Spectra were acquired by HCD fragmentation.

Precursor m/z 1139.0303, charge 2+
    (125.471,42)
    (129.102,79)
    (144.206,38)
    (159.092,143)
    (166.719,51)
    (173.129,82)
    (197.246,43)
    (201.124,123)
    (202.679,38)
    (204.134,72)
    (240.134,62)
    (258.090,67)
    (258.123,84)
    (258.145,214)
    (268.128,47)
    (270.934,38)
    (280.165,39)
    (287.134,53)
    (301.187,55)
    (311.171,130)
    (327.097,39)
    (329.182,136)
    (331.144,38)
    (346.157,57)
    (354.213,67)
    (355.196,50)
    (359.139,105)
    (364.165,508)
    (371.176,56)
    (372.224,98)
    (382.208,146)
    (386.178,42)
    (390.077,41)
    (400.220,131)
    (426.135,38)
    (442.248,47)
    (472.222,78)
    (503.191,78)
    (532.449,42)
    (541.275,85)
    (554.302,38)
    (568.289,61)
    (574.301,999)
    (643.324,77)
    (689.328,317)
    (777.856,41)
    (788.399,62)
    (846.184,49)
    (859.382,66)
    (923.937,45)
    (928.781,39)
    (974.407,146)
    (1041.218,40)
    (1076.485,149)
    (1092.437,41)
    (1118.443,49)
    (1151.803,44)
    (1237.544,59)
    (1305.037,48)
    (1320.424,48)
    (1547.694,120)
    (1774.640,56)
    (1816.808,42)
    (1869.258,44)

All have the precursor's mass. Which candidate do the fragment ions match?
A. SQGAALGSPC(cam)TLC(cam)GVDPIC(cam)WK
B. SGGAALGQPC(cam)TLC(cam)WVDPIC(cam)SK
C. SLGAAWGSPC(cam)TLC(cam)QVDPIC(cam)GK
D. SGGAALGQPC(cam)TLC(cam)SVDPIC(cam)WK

Best fit: C
Matched b and y ions stand at 0 for A, 0 for B, 12 for C and 0 for D.

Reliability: 0.99
Interpreted peaks: 129.102 (y1-H2O); 159.092 (imm. W); 173.129 (a2); 201.124 (b2); 204.134 (y2); 240.134 (b3-H2O); 258.090 (int(PC(cam))); 258.123 (int(AW)); 258.145 (b3); 301.187 (a4); 311.171 (b4-H2O); 329.182 (b4); 331.144 (int(IC(cam)G)); 346.157 (y3-H2O); 359.139 (int(PC(cam)T)); 364.165 (y3); 371.176 (int(PIC(cam))); 372.224 (a5); 382.208 (b5-H2O); 400.220 (b5); 472.222 (int(PC(cam)TL)); 503.191 (int(C(cam)QVD)); 568.289 (b6-H2O); 574.301 (y5); 643.324 (b7); 689.328 (y6); 788.399 (y7); 1076.485 (y9); 1547.694 (y13)